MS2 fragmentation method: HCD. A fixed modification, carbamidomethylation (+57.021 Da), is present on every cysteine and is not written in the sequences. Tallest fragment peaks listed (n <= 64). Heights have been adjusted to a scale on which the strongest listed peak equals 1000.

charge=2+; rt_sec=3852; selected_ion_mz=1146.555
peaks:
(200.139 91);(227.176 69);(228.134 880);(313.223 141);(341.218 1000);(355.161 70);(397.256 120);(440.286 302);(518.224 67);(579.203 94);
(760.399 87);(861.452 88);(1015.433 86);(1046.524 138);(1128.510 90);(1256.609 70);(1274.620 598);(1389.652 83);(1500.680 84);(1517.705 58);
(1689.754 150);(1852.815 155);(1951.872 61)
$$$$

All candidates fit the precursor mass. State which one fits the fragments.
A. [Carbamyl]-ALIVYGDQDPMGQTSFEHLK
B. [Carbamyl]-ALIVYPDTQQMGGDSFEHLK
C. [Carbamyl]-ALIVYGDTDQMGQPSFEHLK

Choose A, [Carbamyl]-ALIVYGDQDPMGQTSFEHLK.

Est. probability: 99%
Fragment annotation:
mz,ion
200.139,a(2)
227.176,LI internal
228.134,b(2)
313.223,a(3)
341.218,b(3)
397.256,y(3)
440.286,b(4)
760.399,y(6)
861.452,y(7)
1046.524,y(9)
1256.609,y(11)-H2O
1274.620,y(11)
1389.652,y(12)
1500.680,y(13)-NH3
1517.705,y(13)
1689.754,y(15)
1852.815,y(16)
1951.872,y(17)